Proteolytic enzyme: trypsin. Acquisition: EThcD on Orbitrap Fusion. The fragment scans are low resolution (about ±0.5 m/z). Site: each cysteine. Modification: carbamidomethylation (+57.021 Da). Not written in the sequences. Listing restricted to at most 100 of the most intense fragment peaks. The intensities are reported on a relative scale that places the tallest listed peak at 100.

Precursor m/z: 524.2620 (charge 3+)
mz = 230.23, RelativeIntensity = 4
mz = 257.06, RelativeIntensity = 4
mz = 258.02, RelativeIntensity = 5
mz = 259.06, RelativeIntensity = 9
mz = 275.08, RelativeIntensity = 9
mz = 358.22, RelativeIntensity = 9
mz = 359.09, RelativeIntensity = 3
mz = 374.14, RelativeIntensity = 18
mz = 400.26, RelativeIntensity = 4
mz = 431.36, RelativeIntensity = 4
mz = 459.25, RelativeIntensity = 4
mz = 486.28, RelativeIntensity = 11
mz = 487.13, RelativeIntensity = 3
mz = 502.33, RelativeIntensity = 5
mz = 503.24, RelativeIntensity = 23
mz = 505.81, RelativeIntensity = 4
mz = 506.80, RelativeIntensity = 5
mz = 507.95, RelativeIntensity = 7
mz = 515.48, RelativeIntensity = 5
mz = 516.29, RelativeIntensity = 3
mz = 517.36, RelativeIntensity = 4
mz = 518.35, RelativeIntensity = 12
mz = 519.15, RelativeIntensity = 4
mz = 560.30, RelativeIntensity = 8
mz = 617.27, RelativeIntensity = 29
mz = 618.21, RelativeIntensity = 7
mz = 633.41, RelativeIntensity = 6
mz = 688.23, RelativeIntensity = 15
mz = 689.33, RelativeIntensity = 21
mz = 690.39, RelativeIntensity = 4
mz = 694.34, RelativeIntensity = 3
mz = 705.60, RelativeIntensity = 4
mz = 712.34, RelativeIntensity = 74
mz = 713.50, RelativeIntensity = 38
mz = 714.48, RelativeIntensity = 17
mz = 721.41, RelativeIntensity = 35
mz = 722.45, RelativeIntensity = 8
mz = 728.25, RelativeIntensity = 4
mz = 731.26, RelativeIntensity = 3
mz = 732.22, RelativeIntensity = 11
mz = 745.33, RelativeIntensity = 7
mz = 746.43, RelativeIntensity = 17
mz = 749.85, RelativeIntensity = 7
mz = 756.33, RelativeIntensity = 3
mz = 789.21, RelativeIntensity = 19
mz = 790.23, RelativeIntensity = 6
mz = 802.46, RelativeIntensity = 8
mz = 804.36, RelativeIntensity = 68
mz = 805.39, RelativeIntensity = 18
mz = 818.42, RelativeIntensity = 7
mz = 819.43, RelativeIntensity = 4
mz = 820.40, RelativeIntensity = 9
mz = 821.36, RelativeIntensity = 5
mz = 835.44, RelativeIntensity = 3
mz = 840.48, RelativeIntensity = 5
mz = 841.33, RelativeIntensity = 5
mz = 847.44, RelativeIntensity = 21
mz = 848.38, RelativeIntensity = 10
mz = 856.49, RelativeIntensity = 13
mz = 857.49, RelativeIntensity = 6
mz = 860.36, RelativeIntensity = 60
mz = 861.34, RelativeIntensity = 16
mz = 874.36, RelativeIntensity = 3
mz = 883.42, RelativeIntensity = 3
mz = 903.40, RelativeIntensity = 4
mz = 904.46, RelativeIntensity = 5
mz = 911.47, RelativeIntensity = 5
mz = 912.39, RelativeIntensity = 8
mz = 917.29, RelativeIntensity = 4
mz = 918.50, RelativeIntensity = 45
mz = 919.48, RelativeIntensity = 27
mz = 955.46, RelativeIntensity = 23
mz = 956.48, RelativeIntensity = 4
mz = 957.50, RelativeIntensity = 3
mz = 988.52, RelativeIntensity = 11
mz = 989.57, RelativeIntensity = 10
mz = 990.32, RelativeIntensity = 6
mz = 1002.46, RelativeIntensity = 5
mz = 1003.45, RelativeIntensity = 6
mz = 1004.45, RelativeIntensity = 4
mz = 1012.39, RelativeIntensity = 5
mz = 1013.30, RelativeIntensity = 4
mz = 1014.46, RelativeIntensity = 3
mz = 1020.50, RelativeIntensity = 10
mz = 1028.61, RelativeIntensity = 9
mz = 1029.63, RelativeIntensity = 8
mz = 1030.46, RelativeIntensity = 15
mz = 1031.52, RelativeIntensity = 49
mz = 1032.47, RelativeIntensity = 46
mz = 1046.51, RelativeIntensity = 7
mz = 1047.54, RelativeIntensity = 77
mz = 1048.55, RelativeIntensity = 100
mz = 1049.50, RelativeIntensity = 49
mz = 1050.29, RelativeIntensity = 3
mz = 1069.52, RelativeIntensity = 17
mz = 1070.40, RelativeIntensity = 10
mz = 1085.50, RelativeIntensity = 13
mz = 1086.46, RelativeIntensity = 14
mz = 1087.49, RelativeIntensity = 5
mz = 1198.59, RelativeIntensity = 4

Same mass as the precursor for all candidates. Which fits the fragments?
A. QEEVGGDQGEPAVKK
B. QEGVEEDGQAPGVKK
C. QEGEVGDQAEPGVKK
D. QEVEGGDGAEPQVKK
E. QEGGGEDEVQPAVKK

Option: D; peptide: QEVEGGDGAEPQVKK. b, y, c and z ions with a match: 26 for A, 19 for B, 22 for C, 28 for D and 16 for E.

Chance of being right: 0.99
Fragment matches:
| m/z | ion |
|---|---|
| 259.06 | z2 |
| 275.08 | c2 |
| 358.22 | z3 |
| 374.14 | c3 |
| 502.33 | y4 |
| 503.24 | c4 |
| 518.35 | parent-H2O(3+) |
| 560.30 | c5 |
| 617.27 | c6 |
| 712.34 | z6 |
| 721.41 | c14(2+) |
| 732.22 | c7 |
| 789.21 | c8 |
| 840.48 | z8 |
| 856.49 | y8 |
| 860.36 | c9 |
| 955.46 | z9 |
| 1028.61 | y10 |
| 1069.52 | z11 |
| 1085.50 | y11 |
| 1086.46 | c11 |
| 1198.59 | z12 |